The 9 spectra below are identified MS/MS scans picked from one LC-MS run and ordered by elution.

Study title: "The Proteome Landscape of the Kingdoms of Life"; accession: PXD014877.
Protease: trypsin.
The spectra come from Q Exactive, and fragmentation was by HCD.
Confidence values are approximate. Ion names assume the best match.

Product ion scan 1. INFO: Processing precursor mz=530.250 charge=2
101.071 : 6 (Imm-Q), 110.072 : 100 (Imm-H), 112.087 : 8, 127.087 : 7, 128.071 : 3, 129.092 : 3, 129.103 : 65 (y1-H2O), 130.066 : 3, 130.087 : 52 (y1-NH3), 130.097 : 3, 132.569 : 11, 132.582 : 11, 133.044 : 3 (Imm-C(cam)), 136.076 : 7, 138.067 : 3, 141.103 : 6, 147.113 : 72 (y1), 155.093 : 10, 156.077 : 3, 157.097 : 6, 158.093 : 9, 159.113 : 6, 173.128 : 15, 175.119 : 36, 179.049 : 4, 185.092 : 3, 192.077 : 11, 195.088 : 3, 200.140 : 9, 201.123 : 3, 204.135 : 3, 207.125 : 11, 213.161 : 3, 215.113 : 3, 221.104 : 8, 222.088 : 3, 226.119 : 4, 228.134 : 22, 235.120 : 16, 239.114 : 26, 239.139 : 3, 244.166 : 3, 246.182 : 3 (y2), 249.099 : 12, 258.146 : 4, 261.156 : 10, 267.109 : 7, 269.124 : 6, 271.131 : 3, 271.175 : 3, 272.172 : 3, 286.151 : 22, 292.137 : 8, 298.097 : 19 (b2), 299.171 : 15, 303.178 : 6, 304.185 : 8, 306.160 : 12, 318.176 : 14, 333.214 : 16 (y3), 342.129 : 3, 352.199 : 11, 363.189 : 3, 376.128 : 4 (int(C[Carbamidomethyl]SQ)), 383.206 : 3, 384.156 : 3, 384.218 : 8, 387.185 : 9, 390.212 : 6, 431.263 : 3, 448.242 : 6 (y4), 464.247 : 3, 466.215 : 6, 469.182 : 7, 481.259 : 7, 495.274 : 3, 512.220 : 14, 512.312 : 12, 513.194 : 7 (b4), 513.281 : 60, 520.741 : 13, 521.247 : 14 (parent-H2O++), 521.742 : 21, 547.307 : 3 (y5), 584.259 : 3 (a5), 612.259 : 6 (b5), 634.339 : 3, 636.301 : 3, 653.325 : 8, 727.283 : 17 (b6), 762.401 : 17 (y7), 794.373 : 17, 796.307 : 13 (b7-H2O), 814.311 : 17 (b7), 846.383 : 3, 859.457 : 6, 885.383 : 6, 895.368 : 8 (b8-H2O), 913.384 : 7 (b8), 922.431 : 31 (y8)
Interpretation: HC[Carbamidomethyl]SQVDSVK (0.99)

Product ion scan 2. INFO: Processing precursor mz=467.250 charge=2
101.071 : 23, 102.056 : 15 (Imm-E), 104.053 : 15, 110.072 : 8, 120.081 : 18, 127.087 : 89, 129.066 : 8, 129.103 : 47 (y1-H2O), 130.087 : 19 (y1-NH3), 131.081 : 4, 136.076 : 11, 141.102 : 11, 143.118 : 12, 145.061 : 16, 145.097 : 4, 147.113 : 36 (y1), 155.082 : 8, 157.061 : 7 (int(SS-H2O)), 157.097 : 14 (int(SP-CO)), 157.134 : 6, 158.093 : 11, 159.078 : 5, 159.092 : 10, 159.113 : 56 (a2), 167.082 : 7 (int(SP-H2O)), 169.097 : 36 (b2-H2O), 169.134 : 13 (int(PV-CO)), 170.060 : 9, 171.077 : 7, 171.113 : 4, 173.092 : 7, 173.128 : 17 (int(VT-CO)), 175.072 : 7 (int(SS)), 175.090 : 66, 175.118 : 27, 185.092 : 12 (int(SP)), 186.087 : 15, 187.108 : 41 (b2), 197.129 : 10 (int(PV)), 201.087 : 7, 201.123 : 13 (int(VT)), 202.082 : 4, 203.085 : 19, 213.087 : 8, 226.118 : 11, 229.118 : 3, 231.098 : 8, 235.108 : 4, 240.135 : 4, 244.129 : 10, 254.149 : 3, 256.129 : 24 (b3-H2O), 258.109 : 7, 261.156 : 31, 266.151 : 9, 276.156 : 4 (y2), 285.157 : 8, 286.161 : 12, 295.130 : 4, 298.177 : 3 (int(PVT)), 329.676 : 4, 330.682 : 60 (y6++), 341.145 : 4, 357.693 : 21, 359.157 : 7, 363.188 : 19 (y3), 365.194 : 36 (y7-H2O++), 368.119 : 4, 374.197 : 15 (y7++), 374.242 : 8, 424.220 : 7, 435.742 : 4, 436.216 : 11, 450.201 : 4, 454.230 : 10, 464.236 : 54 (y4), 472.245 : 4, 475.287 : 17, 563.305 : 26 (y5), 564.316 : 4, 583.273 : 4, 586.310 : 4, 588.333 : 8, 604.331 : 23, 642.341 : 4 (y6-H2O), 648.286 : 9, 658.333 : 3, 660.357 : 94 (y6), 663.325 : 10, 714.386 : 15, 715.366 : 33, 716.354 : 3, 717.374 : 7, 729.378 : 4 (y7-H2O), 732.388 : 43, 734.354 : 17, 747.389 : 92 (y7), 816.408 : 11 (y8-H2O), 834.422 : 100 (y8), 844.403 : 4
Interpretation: VSSPVTSEK (0.99)

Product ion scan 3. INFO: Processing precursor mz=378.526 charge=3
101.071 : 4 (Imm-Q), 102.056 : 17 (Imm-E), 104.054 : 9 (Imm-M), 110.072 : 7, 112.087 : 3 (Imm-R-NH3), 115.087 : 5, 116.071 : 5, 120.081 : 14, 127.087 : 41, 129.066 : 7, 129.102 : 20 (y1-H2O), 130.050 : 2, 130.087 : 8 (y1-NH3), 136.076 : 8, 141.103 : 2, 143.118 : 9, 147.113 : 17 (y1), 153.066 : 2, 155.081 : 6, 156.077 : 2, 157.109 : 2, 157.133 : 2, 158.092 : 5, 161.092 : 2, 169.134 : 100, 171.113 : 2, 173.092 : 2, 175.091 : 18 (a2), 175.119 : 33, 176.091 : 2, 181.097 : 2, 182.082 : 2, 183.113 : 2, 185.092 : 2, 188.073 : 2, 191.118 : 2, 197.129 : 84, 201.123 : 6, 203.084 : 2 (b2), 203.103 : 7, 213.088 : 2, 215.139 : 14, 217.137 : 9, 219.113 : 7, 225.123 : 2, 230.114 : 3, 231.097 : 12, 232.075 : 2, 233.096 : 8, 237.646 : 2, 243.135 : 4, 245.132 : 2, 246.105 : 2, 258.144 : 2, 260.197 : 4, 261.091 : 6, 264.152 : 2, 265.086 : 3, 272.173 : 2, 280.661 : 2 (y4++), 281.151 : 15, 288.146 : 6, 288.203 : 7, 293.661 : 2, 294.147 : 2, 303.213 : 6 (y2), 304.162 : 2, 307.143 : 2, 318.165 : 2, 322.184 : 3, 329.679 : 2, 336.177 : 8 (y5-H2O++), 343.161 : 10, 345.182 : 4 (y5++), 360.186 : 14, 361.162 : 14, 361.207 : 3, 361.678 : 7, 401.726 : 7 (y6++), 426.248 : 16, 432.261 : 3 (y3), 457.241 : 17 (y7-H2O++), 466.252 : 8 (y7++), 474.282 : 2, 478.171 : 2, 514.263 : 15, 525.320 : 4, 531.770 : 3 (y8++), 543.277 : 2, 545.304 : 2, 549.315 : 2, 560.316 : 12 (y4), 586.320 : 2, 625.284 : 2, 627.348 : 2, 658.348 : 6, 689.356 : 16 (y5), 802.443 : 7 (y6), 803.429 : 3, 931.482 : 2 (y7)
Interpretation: AMELEQERK (0.99)

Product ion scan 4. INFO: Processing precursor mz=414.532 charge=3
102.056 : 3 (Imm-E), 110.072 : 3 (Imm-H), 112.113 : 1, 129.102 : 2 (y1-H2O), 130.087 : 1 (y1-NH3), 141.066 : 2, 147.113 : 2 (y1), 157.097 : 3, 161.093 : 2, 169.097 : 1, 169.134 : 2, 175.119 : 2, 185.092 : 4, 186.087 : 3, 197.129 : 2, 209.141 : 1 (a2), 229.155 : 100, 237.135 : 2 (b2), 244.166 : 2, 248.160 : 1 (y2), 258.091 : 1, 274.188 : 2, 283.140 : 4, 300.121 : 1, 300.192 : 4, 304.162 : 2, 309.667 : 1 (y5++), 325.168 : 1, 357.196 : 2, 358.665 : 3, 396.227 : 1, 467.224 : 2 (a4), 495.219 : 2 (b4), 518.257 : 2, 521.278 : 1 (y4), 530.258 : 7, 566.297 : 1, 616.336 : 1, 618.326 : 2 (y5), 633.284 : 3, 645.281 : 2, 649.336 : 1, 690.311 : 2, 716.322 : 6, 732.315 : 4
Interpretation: HVEEEPC[Carbamidomethyl]ITK (0.90)

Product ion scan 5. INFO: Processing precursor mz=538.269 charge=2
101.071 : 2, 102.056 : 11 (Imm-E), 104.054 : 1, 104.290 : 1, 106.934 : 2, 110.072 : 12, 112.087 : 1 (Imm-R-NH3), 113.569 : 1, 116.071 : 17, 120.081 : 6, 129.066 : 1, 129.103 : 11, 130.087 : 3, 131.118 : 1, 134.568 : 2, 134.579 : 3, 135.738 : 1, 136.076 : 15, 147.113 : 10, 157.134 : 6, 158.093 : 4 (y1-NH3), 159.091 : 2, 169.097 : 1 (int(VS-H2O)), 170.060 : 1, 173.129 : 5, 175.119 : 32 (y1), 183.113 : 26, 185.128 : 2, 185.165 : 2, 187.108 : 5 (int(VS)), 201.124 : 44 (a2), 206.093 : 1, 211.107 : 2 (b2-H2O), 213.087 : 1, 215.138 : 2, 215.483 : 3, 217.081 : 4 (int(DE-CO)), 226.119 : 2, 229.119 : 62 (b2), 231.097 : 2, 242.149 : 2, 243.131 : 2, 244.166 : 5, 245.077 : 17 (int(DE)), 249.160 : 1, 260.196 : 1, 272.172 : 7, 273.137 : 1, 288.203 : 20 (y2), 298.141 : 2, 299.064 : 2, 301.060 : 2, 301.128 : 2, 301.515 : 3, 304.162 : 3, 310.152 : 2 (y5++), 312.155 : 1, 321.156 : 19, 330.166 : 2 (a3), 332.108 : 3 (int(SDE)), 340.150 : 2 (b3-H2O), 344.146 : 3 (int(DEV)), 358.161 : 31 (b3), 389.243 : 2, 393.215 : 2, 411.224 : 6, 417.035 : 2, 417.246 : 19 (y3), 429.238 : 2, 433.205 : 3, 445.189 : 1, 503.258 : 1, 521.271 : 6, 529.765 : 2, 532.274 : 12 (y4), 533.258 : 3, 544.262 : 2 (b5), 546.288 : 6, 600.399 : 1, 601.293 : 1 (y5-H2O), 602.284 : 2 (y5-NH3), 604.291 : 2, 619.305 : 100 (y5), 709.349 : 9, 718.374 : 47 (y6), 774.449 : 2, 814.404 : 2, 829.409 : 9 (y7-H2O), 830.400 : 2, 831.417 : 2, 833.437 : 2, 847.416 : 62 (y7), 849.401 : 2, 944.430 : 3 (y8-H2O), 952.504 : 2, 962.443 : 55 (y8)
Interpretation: LDEVSDELR (0.99)

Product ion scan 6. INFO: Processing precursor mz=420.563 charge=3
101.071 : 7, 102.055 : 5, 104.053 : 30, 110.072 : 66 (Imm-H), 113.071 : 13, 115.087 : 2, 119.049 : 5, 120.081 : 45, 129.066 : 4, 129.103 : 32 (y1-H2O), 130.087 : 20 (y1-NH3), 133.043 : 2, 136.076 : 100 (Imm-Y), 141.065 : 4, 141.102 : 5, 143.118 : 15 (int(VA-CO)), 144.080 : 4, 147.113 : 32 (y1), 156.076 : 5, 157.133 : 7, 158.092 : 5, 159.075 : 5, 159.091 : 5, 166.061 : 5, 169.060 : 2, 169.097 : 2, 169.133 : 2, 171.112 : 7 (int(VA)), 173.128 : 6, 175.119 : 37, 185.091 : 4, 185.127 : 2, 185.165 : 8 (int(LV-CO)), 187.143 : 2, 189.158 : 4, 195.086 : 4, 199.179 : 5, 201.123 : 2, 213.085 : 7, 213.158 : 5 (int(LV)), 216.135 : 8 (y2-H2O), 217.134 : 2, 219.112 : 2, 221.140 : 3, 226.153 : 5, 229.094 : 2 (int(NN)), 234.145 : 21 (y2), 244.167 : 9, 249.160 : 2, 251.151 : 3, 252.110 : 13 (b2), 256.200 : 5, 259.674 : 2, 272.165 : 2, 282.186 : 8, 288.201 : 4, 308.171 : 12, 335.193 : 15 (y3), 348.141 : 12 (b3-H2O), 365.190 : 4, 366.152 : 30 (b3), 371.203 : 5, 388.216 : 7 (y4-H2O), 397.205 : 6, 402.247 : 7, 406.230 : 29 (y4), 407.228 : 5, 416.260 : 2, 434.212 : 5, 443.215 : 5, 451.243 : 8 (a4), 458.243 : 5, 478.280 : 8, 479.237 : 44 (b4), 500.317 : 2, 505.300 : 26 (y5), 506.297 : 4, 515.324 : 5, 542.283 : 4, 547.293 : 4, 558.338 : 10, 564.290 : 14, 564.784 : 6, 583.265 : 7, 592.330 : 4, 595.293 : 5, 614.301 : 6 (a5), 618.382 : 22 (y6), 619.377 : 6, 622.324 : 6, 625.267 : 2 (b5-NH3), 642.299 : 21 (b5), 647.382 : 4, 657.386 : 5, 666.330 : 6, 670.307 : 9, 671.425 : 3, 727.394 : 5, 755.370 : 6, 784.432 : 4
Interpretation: HNNLYLVATSK (0.99)

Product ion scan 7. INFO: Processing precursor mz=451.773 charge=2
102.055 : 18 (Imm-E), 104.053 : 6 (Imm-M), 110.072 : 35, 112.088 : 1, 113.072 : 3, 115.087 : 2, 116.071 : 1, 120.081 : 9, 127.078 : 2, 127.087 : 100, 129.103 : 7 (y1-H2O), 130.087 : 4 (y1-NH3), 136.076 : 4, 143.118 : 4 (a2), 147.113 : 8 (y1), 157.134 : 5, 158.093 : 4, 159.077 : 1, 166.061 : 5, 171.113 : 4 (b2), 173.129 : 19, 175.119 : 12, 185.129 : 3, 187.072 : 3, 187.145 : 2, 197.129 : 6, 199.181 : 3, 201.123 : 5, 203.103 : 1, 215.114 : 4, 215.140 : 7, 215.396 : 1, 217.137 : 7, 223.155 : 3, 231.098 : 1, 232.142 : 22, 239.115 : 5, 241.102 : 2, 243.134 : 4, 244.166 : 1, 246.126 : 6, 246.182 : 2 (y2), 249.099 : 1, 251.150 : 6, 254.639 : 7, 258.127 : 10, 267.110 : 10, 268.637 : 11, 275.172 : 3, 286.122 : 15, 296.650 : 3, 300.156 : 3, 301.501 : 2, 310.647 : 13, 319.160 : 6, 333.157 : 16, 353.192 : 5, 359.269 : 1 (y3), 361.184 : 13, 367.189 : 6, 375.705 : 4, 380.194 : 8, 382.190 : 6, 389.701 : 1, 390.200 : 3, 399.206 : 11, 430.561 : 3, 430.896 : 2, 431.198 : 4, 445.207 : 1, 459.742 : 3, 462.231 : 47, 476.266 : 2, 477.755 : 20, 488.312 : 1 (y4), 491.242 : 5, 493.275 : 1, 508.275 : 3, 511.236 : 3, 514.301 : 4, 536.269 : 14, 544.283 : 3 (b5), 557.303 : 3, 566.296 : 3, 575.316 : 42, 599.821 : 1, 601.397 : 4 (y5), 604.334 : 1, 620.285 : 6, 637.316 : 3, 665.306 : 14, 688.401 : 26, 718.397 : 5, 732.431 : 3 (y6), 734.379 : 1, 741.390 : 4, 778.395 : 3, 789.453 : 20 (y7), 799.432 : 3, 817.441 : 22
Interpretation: IGMIEIVK (0.90)

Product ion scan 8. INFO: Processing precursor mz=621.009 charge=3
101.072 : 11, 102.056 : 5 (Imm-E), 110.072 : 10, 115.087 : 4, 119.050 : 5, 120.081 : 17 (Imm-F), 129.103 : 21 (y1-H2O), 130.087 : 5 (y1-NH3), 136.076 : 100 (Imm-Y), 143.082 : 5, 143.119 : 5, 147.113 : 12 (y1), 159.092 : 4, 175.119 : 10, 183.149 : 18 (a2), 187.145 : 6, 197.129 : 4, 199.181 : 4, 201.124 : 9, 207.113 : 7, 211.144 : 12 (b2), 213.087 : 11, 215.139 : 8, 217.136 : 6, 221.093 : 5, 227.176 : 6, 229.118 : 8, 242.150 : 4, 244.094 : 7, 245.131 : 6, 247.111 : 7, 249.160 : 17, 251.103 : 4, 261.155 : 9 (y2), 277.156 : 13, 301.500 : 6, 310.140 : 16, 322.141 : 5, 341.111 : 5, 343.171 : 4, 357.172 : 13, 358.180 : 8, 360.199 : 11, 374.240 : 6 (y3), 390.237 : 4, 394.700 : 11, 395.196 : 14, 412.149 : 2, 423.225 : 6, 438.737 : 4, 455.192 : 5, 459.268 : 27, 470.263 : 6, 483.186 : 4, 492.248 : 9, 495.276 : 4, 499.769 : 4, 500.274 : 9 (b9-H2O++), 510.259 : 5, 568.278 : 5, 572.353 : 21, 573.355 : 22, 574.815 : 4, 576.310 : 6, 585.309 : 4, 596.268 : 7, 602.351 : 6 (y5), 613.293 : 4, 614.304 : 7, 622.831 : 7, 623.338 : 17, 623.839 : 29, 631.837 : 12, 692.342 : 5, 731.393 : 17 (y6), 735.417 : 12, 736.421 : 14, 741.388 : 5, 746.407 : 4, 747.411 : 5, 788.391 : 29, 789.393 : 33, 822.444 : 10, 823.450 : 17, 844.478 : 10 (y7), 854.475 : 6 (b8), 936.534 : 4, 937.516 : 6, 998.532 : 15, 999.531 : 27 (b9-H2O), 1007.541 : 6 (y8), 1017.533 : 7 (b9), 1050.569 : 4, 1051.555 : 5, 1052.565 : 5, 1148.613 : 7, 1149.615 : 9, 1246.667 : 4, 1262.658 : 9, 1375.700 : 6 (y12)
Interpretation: IPFKPDGVYIEEVLNK (0.99)

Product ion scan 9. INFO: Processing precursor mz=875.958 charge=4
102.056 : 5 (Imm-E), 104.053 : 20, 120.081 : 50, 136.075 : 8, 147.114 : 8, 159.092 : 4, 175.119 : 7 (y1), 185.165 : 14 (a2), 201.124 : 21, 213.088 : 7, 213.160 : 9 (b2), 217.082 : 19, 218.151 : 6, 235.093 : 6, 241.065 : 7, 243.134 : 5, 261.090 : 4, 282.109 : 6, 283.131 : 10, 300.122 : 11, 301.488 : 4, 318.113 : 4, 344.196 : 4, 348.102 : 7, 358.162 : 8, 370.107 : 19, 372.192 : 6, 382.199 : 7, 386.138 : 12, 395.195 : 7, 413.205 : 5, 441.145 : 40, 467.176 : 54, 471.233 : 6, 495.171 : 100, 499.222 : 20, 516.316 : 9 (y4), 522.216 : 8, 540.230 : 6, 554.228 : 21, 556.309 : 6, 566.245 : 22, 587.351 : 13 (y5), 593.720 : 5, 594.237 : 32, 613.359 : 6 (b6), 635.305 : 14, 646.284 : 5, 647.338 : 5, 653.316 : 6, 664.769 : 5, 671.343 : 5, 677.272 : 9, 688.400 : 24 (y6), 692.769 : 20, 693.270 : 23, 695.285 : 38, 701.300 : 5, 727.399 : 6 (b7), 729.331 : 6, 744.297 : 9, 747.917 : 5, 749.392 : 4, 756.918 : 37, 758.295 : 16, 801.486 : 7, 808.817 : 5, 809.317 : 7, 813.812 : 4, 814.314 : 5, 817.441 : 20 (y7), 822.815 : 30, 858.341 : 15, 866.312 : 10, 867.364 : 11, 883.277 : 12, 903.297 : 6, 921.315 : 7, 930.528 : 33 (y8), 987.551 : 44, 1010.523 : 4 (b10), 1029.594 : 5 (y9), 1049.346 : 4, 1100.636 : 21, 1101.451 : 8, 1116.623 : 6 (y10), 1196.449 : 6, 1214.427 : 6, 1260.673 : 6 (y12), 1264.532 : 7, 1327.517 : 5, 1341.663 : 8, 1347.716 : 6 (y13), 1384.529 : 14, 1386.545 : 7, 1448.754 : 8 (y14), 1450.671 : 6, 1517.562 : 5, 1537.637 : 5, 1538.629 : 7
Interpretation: LVEGTINPGETC[Carbamidomethyl]LIIEDVVTSGSSVLETAEVLR (0.90)